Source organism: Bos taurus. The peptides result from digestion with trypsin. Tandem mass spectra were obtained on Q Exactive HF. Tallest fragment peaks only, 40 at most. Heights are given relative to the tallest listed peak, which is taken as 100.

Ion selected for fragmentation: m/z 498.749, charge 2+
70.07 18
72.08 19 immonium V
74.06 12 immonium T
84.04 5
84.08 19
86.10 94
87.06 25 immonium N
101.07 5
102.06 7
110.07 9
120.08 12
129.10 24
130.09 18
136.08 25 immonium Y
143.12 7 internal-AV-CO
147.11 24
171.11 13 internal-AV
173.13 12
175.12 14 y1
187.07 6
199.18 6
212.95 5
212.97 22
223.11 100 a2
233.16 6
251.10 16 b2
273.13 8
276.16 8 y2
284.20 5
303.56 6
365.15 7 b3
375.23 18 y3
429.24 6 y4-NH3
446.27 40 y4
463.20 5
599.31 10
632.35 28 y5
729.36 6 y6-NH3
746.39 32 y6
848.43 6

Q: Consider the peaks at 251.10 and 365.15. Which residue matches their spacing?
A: Observed 114.05, residue mass 114.04, matched to asparagine (N).

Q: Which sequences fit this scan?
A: SYNWAVTR (99%)